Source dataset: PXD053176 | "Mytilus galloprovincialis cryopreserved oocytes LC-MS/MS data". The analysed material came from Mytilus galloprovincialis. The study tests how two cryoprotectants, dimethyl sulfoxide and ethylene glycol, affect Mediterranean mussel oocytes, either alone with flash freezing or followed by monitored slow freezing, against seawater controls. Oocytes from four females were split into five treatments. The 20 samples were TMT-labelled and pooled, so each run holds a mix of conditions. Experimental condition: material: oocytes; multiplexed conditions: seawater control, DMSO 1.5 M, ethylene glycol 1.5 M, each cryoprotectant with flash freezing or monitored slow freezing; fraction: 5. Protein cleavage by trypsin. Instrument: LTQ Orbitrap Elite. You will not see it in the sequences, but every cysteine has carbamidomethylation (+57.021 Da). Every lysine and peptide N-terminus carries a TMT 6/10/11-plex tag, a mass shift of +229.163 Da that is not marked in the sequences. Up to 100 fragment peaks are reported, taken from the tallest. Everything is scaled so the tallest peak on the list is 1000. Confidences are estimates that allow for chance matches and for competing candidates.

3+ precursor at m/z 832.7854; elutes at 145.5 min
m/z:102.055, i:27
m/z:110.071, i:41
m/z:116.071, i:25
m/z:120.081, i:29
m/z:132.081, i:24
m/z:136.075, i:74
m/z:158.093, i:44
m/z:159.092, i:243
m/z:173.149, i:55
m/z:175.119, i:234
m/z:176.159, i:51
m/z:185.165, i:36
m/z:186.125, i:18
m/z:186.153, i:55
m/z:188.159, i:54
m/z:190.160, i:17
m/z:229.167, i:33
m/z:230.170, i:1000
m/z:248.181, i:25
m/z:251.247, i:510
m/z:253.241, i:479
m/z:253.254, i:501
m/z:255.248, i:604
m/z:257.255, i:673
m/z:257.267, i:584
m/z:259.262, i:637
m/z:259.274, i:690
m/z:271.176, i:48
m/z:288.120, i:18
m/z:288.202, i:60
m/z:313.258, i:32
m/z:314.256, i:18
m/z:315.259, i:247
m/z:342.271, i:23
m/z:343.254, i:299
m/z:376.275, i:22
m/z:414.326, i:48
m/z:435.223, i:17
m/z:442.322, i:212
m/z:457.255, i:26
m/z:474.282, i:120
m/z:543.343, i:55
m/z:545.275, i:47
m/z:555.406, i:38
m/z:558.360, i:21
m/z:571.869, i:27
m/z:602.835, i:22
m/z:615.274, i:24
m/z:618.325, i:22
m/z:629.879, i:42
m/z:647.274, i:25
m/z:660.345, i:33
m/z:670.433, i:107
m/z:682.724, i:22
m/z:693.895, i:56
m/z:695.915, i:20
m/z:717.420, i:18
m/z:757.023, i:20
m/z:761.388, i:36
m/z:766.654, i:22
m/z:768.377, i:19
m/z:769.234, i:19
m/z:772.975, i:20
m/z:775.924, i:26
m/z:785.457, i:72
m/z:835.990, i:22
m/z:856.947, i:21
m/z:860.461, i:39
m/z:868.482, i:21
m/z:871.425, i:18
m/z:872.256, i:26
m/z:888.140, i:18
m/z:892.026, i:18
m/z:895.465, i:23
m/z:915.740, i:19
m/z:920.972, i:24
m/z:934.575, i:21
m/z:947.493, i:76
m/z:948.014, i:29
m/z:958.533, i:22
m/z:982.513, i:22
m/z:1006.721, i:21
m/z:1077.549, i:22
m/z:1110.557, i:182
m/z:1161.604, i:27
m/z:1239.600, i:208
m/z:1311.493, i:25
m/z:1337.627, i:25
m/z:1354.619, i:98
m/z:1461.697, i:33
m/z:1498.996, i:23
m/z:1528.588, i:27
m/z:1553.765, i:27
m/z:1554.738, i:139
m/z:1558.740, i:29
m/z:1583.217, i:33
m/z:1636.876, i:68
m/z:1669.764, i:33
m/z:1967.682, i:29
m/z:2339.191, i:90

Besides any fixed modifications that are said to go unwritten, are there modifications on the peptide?
Nope.

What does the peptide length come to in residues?
Residue count: 17.

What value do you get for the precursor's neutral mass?
Using (m/z − 1.00728) × 3, the mass is 2495.334 Da.

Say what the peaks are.
y1 +R (175.119) | y2 +I (288.202) | y3 +W (474.282) | y5 +GE (660.345) | y6 +T (761.388) | y7 +V (860.461) | y8 +S (947.493) | y9 +Y (1110.557) | y10 +E (1239.600) | y11 +D (1354.619) | y16 2+ (1077.549) | b1 +I (343.254) | b2 +V (442.322) | b3 +I (555.406) | b4 +D (670.433) | b5 +D (785.457) | b8 2+ +KDE (693.895) | b10 +YS (1636.876) | b11 2+ +V (868.482) | y1-NH3 (158.093) | y2-NH3 (271.176) | y3-NH3 (457.255) | a1 (315.259) | a2 (414.326) | internal TGE (288.120) | imm. E (102.055) | imm. Y (136.075) | imm. W (159.092) | intact tag (230.170)

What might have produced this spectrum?
* IVIDDKDEYSVTGEWIR (prob. 99%)

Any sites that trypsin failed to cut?
It contains 1, located after K6.

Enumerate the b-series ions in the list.
b1, b2, b3, b4, b5, b8, b10 and b11.

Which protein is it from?
Vitellinogen open beta-sheet domain-containing protein (MGAL_10B011716, A0A8B6HL13), residues 334 to 350; it is shared, with other genes numbering 1.